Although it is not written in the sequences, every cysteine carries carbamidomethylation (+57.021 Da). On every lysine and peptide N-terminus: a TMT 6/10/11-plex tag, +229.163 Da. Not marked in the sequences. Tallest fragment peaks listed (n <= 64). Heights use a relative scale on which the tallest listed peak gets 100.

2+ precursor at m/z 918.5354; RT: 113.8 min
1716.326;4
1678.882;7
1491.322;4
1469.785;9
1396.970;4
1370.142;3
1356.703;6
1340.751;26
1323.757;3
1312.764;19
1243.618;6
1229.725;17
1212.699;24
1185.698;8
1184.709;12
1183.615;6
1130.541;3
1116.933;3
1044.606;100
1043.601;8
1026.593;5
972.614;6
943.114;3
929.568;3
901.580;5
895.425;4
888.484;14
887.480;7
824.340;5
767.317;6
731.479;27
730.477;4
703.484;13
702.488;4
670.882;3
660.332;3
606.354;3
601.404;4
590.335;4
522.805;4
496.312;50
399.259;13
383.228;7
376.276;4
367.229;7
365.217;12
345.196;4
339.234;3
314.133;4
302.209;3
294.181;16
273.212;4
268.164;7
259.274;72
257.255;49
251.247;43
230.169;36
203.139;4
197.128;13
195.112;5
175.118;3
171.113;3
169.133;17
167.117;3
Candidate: GSKPTDPAQPPVAL
Match confidence: 99%
Competing matches: none
Formula: C77[13C]8H140N18[15N]2O24
Precursor mass error: +0.2 ppm
Bonds covered: 7 of 13
Species: Mytilus galloprovincialis
Order not shown by the fragments: G1-K3, P4-D6, P7-A8, A13-L14
Peak assignments: 203.139: y2 | 302.209: y3 | 399.259: y4 | 496.312: y5 | 731.479: b3 | 1044.606: b6 | 1212.699: b8 | 1340.751: b9 | 670.882: b9++ | 1026.593: b6-H2O | 703.484: a3 | 1184.709: a8 | 1312.764: a9 | 268.164: internal PVA | 294.181: internal PPV | 314.133: internal PTD | 365.217: internal PPVA | 230.169: cleaved tag

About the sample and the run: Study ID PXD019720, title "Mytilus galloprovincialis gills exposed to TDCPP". The material is from Mytilus galloprovincialis. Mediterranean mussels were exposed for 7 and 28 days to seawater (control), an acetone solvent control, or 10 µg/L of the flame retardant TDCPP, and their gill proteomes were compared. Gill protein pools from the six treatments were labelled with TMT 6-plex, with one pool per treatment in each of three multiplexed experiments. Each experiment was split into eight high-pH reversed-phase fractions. Sample conditions: run type: fraction series; material: gills; mixed conditions: control, solvent control (acetone) and TDCPP 10 µg/L at 7 and 28 days; extract: high pH reversed-phase peptide fraction; fraction: fraction 4. Protease: trypsin. The experiment used LTQ Orbitrap Elite as its mass spectrometer.